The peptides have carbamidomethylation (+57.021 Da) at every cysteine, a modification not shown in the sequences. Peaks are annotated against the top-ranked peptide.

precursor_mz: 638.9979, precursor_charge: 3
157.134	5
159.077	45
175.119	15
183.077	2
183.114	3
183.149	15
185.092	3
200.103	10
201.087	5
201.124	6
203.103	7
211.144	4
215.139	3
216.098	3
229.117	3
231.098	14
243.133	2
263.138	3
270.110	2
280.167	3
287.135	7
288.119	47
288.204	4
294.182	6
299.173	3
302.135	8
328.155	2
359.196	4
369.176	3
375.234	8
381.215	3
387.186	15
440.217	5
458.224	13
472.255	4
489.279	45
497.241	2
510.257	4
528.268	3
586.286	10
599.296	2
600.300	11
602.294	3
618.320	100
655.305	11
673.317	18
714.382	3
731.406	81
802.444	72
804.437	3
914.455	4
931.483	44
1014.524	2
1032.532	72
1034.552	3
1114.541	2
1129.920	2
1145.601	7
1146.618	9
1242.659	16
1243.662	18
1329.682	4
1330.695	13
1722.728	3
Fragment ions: y1 +R 175.12; y2 +L 288.20; y3 +S 375.23; y4 +N 489.28; y5 +E 618.32; y6 +I 731.41; y7 +A 802.44; y8 +E 931.48; y9 +T 1032.53; y11 +PI 1242.66; b2 +SA 159.08; b3 +E 288.12; b4 +V 387.19; b5 +A 458.22; b6 +Q 586.29; b7 +S 673.32; y4-NH3 472.26; y6-NH3 714.38; y8-NH3 914.46; y9-H2O 1014.52; b3-H2O 270.11; b4-H2O 369.18; b5-H2O 440.22; b7-H2O 655.31; internal AE-H2O 183.08; internal SL-H2O 183.11; internal PI-CO 183.15; internal SP 185.09; internal AQ 200.10; internal AE 201.09; internal SL 201.12; internal TE-CO 203.10; internal PI 211.14; internal IT 215.14; internal QS 216.10; internal EV 229.12; internal TE 231.10; internal IE 243.13; internal AQS 287.14; internal VAQ 299.17; internal TEA 302.14; y11 M+1 1243.66
Peptide: SAEVAQSPITEAIENSLR
Chance of being right: 99%
Close rivals: none found
Modified residues: none; Chemical formula: C80H135N23O31; Monoisotopic mass: 1913.9694 Da; Precursor error: +1.3 ppm; Bonds covered: 15 of 17; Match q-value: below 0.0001; Organism: Sordaria macrospora; Observed mass: 1913.972 Da; Residues the ladder does not order: S1-A2, P8-I9

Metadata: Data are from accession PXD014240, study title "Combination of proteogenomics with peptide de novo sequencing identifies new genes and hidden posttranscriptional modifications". The biological material was derived from Sordaria macrospora. The sample: strain: R19027 (wild type); genotype: wild type; genome: PRJNA391581; material: mycelium; time: 7 days; medium: BMM liquid medium; method: trypsin digestion, pH 8. Proteins were cut into peptides with trypsin.